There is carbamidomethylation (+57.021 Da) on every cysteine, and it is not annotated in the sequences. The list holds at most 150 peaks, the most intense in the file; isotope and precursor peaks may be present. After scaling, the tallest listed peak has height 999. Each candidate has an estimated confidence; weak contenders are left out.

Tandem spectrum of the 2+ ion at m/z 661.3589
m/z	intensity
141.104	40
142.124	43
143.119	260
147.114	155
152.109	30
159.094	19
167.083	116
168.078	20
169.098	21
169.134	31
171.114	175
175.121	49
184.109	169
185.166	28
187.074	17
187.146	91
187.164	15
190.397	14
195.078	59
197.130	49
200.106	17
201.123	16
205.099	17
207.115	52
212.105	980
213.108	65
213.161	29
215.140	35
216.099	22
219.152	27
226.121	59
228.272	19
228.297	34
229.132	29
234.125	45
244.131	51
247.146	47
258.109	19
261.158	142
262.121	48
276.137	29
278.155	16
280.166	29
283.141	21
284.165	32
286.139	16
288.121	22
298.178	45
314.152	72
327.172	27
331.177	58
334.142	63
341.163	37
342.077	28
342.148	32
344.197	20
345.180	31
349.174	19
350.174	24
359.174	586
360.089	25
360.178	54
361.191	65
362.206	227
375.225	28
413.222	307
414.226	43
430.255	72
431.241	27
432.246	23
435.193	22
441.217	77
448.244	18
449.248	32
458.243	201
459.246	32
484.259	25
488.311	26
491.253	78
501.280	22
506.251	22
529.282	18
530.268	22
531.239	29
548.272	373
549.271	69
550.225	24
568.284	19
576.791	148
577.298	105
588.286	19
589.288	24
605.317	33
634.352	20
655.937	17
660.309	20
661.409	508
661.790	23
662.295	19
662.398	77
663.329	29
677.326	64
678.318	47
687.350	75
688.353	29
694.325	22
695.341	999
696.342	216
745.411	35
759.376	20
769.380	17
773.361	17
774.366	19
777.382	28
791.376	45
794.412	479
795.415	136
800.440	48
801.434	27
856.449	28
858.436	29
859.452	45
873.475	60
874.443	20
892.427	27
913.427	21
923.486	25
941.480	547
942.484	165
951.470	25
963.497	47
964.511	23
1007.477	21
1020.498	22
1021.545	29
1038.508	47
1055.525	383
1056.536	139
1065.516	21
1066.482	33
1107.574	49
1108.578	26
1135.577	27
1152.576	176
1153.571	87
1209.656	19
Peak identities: y1 = 147.11 | a2 = 187.15 | b2-H2O = 197.13 | b2 = 215.14 | y2-H2O = 244.13 | b3-H2O = 284.17 | y3 = 375.23 | b4 = 449.25 | y4 = 488.31 | y6 = 745.41 | y7-NH3 = 856.45 | y7 = 873.48 | y9 = 1107.57 | y9 13C = 1108.58
Candidate sequences:
1) LTSFQEQLLDK 0.90
Molecular formula: C59H96N14O20
Matched intensity: 6%
From protein: Uncharacterized protein (A0A8R2DLR8)
Species: Bombyx mori

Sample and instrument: Source species: Bombyx mori. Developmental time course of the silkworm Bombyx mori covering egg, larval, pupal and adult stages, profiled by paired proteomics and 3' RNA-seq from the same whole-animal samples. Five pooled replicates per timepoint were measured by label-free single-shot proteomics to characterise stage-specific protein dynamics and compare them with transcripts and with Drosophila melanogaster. The sample: material: whole animal; time: egg, freshly laid (white); stage: egg. Enzyme used for proteolysis: trypsin. These are HCD spectra acquired on Orbitrap Exploris 480.